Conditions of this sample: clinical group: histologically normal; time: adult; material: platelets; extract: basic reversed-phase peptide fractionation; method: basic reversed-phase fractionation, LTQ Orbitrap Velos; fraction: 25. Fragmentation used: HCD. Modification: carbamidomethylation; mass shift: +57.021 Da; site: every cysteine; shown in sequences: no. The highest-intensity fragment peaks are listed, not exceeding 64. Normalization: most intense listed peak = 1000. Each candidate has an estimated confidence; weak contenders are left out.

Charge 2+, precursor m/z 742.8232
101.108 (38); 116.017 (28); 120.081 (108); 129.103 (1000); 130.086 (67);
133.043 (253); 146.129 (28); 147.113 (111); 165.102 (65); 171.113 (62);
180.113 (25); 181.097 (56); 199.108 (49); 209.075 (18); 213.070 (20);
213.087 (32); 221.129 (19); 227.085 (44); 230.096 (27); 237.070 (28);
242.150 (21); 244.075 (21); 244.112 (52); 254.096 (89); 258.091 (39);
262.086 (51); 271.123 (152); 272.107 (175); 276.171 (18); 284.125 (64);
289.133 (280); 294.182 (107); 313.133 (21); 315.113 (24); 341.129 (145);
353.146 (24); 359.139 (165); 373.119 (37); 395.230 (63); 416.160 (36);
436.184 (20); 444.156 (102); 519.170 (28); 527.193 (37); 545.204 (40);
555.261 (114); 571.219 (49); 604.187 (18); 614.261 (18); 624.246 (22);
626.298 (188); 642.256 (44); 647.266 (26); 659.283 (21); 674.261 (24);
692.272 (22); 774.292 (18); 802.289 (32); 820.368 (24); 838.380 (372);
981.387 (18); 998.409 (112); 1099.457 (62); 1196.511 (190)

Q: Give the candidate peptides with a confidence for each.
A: {"KCPTCPDACTFK": "99%"}

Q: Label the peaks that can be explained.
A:
mz,ion
101.108,a1
120.081,imm F
129.103,y1-18
130.086,y1-17
133.043,imm C(cam)
147.113,y1
171.113,int. PT-28
181.097,int. PT-18
199.108,int. PT
213.087,int. PD
230.096,int. CP-28
244.075,int. TC-18
258.091,int. CP
262.086,int. TC
271.123,b2-18
272.107,b2-17
276.171,y2-18
284.125,int. PDA
289.133,b2
294.182,y2
341.129,int. CPT-18
359.139,int. CPT
373.119,int. CPD
395.230,y3
444.156,int. CPDA
519.170,int. CPTC
545.204,int. PDACT
555.261,y4
571.219,int. PTCPD
626.298,y5
642.256,int. PTCPDA
647.266,b5
692.272,int. PDACTF
820.368,y7-18
838.380,y7
981.387,y8-17
998.409,y8
1099.457,y9
1196.511,y10

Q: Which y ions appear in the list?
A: y1, y2, y3, y4, y5, y7, y8, y9 and y10.

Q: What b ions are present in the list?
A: b2 and b5.